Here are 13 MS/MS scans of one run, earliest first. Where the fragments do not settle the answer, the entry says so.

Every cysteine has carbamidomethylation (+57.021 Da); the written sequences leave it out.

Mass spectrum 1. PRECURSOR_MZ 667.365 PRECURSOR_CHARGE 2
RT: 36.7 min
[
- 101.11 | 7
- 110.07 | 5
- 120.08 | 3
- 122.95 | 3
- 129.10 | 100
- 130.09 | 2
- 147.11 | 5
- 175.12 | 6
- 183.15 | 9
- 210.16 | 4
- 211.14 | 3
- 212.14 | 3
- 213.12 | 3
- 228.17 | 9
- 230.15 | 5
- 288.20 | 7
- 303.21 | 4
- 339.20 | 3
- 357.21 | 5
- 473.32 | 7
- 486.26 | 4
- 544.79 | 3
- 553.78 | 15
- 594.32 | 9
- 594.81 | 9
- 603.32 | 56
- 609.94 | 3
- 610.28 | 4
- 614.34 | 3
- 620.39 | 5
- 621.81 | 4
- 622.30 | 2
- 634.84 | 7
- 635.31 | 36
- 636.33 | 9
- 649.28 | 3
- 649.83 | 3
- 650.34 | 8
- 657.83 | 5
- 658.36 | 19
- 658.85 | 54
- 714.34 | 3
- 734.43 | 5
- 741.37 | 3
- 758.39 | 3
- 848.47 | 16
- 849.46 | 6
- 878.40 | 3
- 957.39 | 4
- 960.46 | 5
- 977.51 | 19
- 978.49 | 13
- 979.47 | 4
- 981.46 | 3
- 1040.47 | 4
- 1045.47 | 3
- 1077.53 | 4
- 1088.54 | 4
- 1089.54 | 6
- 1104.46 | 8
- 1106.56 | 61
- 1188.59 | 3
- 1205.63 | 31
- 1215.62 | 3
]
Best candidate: KVEENNFGIRK
How sure: 0.99
Peak labels: a1 = 101.11 | F immonium = 120.08 | y1-H2O = 129.10 | y1-NH3 = 130.09 | y1 = 147.11 | b2-H2O = 210.16 | b2-NH3 = 211.14 | b2 = 228.17 | y2 = 303.21 | b3-H2O = 339.20 | b3 = 357.21 | y4 = 473.32 | b4 = 486.26 | y9^2 = 553.78 | b10^2 = 594.32 | y10-NH3^2 = 594.81 | y10^2 = 603.32 | y5 = 620.39 | p-H2O^2 = 658.36 | p-NH3^2 = 658.85 | b6 = 714.34 | y6 = 734.43 | y7 = 848.47 | y8 = 977.51 | y9-H2O = 1088.54 | y9-NH3 = 1089.54 | y9 = 1106.56 | y10-NH3 = 1188.59 | y10 = 1205.63

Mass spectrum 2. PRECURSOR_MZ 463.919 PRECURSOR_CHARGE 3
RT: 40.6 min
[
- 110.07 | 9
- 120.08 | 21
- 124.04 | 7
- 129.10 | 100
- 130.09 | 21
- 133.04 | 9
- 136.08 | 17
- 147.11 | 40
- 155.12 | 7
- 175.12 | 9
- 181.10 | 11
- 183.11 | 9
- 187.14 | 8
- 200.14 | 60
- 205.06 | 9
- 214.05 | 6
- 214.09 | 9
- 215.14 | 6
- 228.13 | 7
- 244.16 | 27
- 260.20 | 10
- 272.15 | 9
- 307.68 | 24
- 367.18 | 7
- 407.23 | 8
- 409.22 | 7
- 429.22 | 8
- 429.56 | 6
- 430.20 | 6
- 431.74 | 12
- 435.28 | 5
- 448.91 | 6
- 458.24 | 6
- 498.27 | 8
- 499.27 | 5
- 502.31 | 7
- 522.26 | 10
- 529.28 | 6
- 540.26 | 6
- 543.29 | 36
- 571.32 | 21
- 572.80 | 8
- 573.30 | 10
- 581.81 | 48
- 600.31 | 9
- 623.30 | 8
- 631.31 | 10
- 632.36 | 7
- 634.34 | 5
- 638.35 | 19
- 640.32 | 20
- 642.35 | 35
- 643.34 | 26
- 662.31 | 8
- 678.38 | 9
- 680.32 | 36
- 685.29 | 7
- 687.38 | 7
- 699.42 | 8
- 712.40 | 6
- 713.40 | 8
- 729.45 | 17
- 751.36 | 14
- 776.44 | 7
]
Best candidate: NLCDEKKEILK
How sure: 0.99
Peak labels: y1-H2O = 129.10 | y1-NH3 = 130.09 | C(cam) immonium = 133.04 | y1 = 147.11 | y3^2 = 187.14 | a2 = 200.14 | b2 = 228.13 | y2 = 260.20 | y7-H2O^2 = 435.28 | p-NH3^3 = 458.24 | y9-H2O^2 = 572.80 | y9-NH3^2 = 573.30 | y9^2 = 581.81 | y10^2 = 638.35
Probable second peptide in the scan: ITRGDVAGTDYPK/3 at m/z 464.91, with b2 = 215.14 | y2 = 244.16 | y3 = 407.23 | y4 = 522.26 | b5 = 543.29 | y5 = 623.30 | b6 = 642.35 | y6 = 680.32 | b7 = 713.40 | y7 = 751.36

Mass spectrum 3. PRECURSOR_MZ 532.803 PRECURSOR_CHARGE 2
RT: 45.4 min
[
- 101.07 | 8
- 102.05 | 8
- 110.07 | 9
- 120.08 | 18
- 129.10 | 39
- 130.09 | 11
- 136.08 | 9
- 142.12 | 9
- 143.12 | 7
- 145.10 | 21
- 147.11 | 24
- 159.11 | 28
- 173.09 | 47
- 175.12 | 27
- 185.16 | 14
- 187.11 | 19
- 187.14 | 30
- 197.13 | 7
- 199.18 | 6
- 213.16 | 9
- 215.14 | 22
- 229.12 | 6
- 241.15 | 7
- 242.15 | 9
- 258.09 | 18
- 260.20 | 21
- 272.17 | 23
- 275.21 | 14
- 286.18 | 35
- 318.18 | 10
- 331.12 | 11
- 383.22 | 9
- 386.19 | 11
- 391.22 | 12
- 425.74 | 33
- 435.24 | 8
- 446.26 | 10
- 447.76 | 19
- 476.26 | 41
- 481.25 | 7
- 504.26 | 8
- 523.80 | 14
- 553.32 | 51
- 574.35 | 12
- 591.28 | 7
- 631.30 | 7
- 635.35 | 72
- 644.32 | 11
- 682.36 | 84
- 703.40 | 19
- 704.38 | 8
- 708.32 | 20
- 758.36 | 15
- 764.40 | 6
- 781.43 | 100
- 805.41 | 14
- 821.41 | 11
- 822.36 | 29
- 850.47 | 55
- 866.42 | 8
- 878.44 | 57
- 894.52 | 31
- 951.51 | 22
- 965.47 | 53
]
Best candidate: LTFEKGELK
How sure: 0.99
Peak labels: E immonium = 102.05 | F immonium = 120.08 | y1-H2O = 129.10 | y1-NH3 = 130.09 | y1 = 147.11 | a2 = 187.14 | b2-H2O = 197.13 | b2 = 215.14 | y2 = 260.20 | y7^2 = 425.74 | y4 = 446.26 | y8^2 = 476.26 | p-H2O^2 = 523.80 | y5 = 574.35 | y6 = 703.40 | b7 = 805.41 | y7 = 850.47 | y8 = 951.51
Probable second peptide in the scan: AGLNGM(+15.99)TMPR/2 at m/z 532.25, with y1 = 175.12 | b3 = 242.15 | y2 = 272.17 | y4 = 504.26 | y6 = 708.32 | y7 = 822.36

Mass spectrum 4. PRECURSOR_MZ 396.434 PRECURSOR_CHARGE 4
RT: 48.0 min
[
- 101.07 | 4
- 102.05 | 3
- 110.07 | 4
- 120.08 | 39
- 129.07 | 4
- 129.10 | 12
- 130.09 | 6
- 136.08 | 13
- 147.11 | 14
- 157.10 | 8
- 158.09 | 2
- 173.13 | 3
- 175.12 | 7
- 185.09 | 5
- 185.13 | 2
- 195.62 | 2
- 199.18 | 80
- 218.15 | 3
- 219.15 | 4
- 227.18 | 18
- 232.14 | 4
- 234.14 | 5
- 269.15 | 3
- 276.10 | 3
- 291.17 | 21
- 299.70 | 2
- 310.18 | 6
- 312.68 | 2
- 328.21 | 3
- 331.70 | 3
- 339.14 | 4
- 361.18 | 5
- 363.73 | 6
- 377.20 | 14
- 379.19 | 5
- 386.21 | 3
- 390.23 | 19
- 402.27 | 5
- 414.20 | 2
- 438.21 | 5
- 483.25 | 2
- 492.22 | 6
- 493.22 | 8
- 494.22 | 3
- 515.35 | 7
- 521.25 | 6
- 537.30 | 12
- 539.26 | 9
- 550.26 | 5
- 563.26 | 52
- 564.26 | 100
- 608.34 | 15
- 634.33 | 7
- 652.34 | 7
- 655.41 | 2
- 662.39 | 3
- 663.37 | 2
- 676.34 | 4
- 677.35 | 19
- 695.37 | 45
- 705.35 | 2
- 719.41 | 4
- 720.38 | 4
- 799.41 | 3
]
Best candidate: FASQHHFFGYEGR
How sure: 0.50
Other possibilities: something unlisted 0.50
Peak labels: Q immonium = 101.07 | E immonium = 102.05 | H immonium = 110.07 | F immonium = 120.08 | Y immonium = 136.08 | y1-NH3 = 158.09 | y1 = 175.12 | y2 = 232.14 | y3 = 361.18 | y7^2 = 438.21 | b8-NH3^2 = 493.22 | b9-H2O^2 = 521.25 | y5-H2O = 563.26
Probable second peptide in the scan: SNHVTLFVGSK/3 at m/z 396.88, with y1 = 147.11 | y2 = 234.14 | y3 = 291.17 | y4 = 390.23 | y5 = 537.30 | b5 = 539.26 | b6 = 652.34 | b7 = 799.41

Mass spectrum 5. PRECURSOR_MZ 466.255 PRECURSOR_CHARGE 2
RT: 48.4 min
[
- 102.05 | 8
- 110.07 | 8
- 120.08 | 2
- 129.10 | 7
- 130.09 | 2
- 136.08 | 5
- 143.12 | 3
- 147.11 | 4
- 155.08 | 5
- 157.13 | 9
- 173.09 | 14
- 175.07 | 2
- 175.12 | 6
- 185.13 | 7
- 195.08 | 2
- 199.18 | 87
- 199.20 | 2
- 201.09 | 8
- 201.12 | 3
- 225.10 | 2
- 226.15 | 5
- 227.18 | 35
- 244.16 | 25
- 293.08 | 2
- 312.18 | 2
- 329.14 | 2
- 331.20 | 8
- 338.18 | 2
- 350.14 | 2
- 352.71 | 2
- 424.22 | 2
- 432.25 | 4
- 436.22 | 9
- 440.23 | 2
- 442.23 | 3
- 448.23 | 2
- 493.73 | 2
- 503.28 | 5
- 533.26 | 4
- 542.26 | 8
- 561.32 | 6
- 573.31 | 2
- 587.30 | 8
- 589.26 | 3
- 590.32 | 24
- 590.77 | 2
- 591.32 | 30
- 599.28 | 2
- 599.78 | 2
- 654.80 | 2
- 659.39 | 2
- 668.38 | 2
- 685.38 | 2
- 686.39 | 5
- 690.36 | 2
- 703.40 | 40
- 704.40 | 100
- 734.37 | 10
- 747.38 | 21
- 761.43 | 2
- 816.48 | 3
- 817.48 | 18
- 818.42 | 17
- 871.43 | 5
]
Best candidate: IAGEIICR
How sure: 0.90
Peak labels: E immonium = 102.05 | a2 = 157.13 | y1 = 175.12 | b2 = 185.13 | y3 = 448.23 | y4 = 561.32 | y5 = 690.36 | y6 = 747.38 | y7 = 818.42
Probable second peptide in the scan: IIISATSPK/2 at m/z 465.29, with y1 = 147.11 | b2 = 227.18 | y2 = 244.16 | y3 = 331.20 | y5 = 503.28 | y6 = 590.32 | y7 = 703.40 | y8 = 816.48

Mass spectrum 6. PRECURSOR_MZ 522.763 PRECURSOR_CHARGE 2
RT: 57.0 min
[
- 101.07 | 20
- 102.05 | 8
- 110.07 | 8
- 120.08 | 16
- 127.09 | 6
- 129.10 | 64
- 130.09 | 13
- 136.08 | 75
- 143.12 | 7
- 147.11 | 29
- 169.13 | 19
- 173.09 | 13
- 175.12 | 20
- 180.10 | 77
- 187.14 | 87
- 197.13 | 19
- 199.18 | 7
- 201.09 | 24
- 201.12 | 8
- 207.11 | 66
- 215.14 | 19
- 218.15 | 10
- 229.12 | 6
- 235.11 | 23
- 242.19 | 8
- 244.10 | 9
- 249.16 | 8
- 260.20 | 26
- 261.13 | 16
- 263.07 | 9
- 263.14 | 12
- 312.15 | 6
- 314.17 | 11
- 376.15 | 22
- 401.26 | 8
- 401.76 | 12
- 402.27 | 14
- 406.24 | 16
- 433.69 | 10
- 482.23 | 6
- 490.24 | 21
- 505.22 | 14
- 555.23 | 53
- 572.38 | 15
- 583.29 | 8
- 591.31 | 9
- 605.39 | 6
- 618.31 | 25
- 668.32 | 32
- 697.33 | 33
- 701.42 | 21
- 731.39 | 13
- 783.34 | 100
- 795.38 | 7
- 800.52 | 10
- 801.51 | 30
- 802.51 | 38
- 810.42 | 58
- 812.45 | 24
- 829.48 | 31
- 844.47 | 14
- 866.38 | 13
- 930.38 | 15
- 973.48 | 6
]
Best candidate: AYLNCYLK
How sure: 0.99
Peak labels: y1-H2O = 129.10 | y1-NH3 = 130.09 | Y immonium = 136.08 | y1 = 147.11 | a2 = 207.11 | b2 = 235.11 | y2-H2O = 242.19 | y2 = 260.20 | y3-NH3 = 406.24 | y4 = 583.29 | y5 = 697.33 | y6 = 810.42 | y7 = 973.48
Probable second peptide in the scan: LM(+15.99)DIGCYR/2 at m/z 522.23, with y1 = 175.12 | b2 = 261.13 | b3 = 376.15 | y4 = 555.23 | y5 = 668.32 | y6 = 783.34 | y7 = 930.38

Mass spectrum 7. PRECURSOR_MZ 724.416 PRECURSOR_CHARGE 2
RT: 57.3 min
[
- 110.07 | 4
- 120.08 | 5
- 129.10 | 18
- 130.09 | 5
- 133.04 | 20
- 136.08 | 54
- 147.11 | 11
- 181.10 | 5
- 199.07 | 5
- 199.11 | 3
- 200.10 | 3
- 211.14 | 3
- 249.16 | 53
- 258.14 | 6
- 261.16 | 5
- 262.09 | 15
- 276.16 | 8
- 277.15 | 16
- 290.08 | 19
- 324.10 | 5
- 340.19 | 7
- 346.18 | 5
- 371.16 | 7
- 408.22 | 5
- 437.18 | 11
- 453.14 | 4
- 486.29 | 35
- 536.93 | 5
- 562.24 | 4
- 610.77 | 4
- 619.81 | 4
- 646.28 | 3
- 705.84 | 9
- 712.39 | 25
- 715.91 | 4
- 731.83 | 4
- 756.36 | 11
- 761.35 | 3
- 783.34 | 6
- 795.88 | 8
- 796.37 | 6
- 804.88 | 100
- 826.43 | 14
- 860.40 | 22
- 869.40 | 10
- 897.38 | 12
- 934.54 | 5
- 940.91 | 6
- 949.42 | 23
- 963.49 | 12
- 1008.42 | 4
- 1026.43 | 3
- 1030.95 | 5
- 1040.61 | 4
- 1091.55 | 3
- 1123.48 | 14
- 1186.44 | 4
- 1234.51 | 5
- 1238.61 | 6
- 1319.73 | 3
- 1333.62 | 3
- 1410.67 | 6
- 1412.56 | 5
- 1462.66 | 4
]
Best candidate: KTANVIQSVVFNK
How sure: 0.90
Peak labels: F immonium = 120.08 | y1-H2O = 129.10 | y1-NH3 = 130.09 | y1 = 147.11 | y2 = 261.16 | y3 = 408.22 | p-NH3^2 = 715.91 | y8 = 934.54 | b10 = 1040.61 | y12 = 1319.73
Probable second peptide in the scan: LYCEPTGDFQHNPEPLEK/3 at m/z 725.33, with y2 = 276.16 | b2 = 277.15 | b3 = 437.18 | y4 = 486.29 | y6 = 712.39 | y7 = 826.43 | y8 = 963.49 | y9 = 1091.55 | y10 = 1238.61 | y12 = 1410.67

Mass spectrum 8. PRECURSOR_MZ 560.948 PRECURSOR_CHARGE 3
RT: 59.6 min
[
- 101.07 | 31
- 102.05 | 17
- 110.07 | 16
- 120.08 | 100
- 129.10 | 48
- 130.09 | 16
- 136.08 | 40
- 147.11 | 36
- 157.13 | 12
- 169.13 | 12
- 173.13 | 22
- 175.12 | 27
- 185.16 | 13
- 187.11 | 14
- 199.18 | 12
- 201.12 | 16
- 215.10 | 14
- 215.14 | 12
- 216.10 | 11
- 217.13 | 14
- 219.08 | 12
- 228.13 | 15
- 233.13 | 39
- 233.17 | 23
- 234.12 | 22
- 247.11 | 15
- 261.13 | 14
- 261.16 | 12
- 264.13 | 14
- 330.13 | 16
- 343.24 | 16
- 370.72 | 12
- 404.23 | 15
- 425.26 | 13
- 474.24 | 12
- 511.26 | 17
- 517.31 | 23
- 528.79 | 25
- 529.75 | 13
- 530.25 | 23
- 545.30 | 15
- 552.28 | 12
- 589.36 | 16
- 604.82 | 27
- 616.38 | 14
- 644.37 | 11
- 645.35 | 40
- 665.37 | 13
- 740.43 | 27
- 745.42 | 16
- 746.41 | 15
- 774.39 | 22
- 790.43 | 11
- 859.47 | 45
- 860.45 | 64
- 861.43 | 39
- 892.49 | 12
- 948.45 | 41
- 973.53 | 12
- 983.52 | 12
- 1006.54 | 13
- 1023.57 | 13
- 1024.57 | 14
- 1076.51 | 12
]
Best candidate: QYLSIQSSEGYLHR
How sure: 0.99
Peak labels: a1 = 101.07 | E immonium = 102.05 | H immonium = 110.07 | Y immonium = 136.08 | y1 = 175.12 | a2 = 264.13 | y3 = 425.26 | y9-H2O^2 = 529.75 | y9-NH3^2 = 530.25 | y5 = 645.35 | y6 = 774.39 | y7 = 861.43 | y8 = 948.45 | y9 = 1076.51
Probable second peptide in the scan: M(+15.99)LDEVLAASR/2 at m/z 560.79, with b2 = 261.13 | y4 = 404.23 | y5 = 517.31 | y6 = 616.38 | y7 = 745.42 | y8 = 860.45 | y9 = 973.53

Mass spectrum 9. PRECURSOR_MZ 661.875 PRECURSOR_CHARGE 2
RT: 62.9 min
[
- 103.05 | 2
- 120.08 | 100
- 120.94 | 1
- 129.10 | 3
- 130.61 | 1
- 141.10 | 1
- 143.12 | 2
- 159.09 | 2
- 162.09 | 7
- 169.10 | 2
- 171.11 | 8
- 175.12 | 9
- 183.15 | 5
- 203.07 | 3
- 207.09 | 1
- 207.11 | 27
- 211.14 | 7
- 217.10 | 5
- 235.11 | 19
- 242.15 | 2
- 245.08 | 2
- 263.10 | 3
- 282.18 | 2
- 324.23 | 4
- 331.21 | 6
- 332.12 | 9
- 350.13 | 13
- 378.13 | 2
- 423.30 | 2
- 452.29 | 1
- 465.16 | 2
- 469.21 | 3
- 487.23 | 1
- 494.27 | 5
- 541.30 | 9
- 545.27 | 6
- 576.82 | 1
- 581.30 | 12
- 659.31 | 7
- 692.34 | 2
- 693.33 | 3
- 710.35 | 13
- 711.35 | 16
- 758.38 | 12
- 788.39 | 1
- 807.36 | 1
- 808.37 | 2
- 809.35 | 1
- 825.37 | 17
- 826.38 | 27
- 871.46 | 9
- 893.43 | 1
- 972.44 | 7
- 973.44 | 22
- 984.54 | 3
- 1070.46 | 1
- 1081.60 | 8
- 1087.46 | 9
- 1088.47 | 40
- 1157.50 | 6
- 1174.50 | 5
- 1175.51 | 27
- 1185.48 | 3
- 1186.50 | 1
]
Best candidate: VAAPLIVNPGSER
How sure: 0.90
Peak labels: a2 = 143.12 | b2 = 171.11 | y1 = 175.12 | b3 = 242.15 | b5 = 452.29 | y10^2 = 541.30 | y5 = 545.27 | y11^2 = 576.82 | y6 = 659.31 | y7 = 758.38 | y8 = 871.46 | y9 = 984.54 | y10 = 1081.60
Probable second peptide in the scan: FSDFDESYGVR/2 at m/z 661.29, with b2 = 235.11 | y3 = 331.21 | b3 = 350.13 | y5 = 581.30 | y6 = 710.35 | y7 = 825.37 | y8 = 972.44 | y9 = 1087.46 | y10 = 1174.50

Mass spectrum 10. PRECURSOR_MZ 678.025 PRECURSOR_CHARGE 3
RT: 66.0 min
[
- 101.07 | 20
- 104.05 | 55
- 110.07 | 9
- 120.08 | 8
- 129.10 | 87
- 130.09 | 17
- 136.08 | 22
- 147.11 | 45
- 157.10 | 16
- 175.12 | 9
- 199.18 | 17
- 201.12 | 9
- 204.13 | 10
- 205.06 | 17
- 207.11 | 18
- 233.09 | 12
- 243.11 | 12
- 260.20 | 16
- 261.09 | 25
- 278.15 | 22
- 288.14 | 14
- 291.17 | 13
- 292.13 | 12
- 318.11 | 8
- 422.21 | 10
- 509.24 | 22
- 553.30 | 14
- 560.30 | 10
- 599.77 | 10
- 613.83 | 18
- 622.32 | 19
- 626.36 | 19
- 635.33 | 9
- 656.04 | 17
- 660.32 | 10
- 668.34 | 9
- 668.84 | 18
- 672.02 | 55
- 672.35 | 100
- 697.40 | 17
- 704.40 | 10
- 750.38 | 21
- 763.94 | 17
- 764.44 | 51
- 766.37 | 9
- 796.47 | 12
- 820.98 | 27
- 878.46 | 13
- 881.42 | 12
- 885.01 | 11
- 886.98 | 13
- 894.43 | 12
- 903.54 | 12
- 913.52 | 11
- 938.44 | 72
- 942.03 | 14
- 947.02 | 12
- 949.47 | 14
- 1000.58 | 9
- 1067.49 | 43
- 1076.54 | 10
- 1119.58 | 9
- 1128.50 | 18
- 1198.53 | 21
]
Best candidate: QMQENKEQIAKLEAMLK
How sure: 0.90
Peak labels: a1 = 101.07 | M immonium = 104.05 | y1-H2O = 129.10 | y1-NH3 = 130.09 | y1 = 147.11 | y2 = 260.20 | y16^3 = 635.33 | p-H2O^3 = 672.02 | p-NH3^3 = 672.35 | y6 = 704.40 | y15-NH3^2 = 878.46 | y15^2 = 886.98 | y8 = 903.54
Probable second peptide in the scan: GVMEGMQLSMSGK/2 at m/z 677.81, with b2 = 157.10 | y2 = 204.13 | b3 = 288.14 | y3 = 291.17 | y4 = 422.21 | y5 = 509.24 | y6 = 622.32 | y7 = 750.38 | y8 = 881.42 | y9 = 938.44 | y10 = 1067.49 | y11 = 1198.53

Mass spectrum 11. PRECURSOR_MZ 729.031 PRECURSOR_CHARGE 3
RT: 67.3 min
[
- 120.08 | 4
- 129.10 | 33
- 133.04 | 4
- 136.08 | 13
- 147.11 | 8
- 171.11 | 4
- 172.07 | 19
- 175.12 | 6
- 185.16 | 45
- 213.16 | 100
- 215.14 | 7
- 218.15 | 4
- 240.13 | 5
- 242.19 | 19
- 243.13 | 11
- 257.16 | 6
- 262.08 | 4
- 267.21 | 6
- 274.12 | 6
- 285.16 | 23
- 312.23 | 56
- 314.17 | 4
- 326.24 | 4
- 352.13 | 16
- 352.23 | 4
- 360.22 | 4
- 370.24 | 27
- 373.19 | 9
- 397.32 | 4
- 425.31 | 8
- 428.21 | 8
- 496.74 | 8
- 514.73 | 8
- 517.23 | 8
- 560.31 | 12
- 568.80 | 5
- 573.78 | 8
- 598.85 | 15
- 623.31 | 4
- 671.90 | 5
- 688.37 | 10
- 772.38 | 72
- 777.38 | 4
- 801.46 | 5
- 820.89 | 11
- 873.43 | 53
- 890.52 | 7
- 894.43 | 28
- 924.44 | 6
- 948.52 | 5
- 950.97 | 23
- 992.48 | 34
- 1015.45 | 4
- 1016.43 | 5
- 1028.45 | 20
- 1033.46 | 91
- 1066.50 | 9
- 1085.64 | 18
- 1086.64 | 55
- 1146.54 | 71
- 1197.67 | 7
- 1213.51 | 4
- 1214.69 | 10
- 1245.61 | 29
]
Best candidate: GNILFSSHDHEFIQTVANR
How sure: 0.90
Peak labels: F immonium = 120.08 | b2 = 172.07 | y1 = 175.12 | a3 = 257.16 | b3 = 285.16 | y5 = 560.31 | y6 = 688.37 | y13^2 = 777.38 | y7 = 801.46 | y14^2 = 820.89 | y15^2 = 894.43 | y8 = 948.52 | y16^2 = 950.97
Probable second peptide in the scan: VLVLCTPDAEAAAK/2 at m/z 729.39, with y1 = 147.11 | b2 = 213.16 | y2 = 218.15 | b3 = 312.23 | b4 = 425.31 | y8 = 772.38 | y9 = 873.43 | y10 = 1033.46 | y11 = 1146.54 | y12 = 1245.61

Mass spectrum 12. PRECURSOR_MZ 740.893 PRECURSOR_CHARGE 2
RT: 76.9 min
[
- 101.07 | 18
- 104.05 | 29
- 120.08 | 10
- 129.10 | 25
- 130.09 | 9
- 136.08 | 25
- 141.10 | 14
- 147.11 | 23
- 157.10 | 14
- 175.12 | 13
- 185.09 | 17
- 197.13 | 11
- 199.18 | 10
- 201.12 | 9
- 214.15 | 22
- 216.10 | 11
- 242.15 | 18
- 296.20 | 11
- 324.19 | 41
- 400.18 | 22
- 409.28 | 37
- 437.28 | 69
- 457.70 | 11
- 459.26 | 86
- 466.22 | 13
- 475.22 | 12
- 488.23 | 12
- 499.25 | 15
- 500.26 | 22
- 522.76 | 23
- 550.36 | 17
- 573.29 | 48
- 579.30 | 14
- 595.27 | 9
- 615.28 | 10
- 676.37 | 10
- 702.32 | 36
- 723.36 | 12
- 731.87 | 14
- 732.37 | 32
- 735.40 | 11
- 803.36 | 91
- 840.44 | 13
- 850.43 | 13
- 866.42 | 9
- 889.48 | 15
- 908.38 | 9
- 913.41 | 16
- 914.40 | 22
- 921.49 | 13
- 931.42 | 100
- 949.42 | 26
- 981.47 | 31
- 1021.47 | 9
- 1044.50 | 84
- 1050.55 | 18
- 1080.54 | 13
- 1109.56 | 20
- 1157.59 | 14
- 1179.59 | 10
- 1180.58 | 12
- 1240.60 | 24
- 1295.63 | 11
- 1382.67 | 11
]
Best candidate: (-17.03)-QLVILQTSDTHSR
How sure: 0.99
Peak labels: Q immonium = 101.07 | y1 = 175.12 | a2 = 197.13 | int LQ-CO = 214.15 | int LQ = 242.15 | a3 = 296.20 | b3 = 324.19 | a4 = 409.28 | b4 = 437.28 | y8-NH3^2 = 457.70 | y4 = 500.26 | y9^2 = 522.76 | b5 = 550.36 | y10^2 = 579.30 | y5 = 615.28 | y12-H2O^2 = 676.37 | y6 = 702.32 | p-NH3^2 = 732.37 | y7 = 803.36 | y8-H2O = 913.41 | y8-NH3 = 914.40 | y8 = 931.42 | y9 = 1044.50 | y10 = 1157.59

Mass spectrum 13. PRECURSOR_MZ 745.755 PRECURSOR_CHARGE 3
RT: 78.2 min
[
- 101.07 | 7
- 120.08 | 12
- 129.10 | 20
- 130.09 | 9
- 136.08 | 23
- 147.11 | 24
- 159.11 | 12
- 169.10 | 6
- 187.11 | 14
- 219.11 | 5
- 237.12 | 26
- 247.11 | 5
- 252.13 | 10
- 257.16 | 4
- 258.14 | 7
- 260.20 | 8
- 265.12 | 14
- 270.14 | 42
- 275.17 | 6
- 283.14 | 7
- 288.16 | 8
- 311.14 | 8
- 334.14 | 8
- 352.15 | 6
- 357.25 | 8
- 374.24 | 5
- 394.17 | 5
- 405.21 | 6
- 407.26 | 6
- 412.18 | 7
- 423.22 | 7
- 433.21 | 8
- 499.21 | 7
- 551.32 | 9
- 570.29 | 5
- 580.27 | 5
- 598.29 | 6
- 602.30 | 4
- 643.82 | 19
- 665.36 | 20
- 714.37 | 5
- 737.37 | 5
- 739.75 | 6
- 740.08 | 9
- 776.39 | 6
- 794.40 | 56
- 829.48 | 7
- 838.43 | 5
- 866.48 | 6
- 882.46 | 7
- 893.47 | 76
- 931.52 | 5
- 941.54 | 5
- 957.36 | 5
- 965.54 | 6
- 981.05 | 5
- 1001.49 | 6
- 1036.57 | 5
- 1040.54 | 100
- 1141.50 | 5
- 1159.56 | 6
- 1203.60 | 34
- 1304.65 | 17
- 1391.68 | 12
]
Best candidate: TVTANGAYSVKTIEDIVVKVK
How sure: 0.60
Other possibilities: APTYRTKENAIIEVELFIK 0.10; something unlisted 0.30
More than one sequence is compatible with the scan.
Peak labels (best match): y1-H2O = 129.10 | y1-NH3 = 130.09 | Y immonium = 136.08 | y1 = 147.11 | y3-NH3 = 357.25 | b7-NH3 = 598.29 | p-H2O^3 = 739.75 | p-NH3^3 = 740.08 | b18^2 = 931.52 | b20-NH3^2 = 1036.57
Probable second peptide in the scan: VSTYFVENGSFLK/2 at m/z 745.88, with b2 = 187.11 | y2 = 260.20 | b3 = 288.16 | y3 = 407.26 | y5 = 551.32 | y6 = 665.36 | y7 = 794.40 | y8 = 893.47 | y9 = 1040.54 | y10 = 1203.60 | y11 = 1304.65 | y12 = 1391.68

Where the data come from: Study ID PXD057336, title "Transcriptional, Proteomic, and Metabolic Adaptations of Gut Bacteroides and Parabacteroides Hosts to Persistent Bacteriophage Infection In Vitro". The study asks how gut Bacteroides and Parabacteroides hosts adapt to persistent phage infection (crAss-like and other phages), allowing phage and host to coexist. Four phage-host pairs were serially co-cultured with phage, or without phage as controls, for 5 days in FAB medium, with 4 biological replicates each. Cell pellets and culture supernatants were collected at mid-log phase on day 5 for proteomics. For digestion, trypsin was used. Recorded with HCD fragmentation (instrument: Orbitrap Exploris 480).